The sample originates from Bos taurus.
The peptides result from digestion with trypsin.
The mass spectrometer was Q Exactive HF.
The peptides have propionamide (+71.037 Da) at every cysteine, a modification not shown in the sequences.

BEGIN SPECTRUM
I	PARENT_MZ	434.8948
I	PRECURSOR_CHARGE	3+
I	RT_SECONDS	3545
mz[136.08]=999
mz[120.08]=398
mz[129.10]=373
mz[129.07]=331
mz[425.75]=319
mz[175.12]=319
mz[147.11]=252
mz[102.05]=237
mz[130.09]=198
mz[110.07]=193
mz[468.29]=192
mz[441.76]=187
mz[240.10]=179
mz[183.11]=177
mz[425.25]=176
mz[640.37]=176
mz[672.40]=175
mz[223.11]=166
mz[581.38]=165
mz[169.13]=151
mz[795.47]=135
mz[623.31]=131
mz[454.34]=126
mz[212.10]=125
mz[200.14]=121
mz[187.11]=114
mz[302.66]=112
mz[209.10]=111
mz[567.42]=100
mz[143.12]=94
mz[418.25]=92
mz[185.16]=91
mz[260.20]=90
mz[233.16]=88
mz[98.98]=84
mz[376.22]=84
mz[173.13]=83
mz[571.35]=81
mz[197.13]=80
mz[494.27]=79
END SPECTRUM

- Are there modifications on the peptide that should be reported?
  No modifications to list.

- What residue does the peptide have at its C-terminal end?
  Lysine, written K.

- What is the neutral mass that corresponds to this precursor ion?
  That works out to 1301.663 Da: (m/z − 1.00728) × 3.

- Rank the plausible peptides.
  {"EQYSDVLHALK": "confident"}

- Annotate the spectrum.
  - a1, 102.05
- immonium H, 110.07
- y1-H2O, 129.10
- y1-NH3, 130.09
- immonium Y, 136.08
- y1, 147.11
- b2-H2O, 240.10
- y2, 260.20
- y8^2, 441.76
- y4, 468.29
- y5, 581.38
- y7, 795.47

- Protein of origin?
  TBC1 domain family member 7 (TBC1D7, Q5E9C4), residues 83 to 93.

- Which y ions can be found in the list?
  y1, y2, y4, y5, y7 and y8.

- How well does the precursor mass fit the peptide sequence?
  Compared with the calculated m/z (434.8945), the error amounts to +0.8 ppm.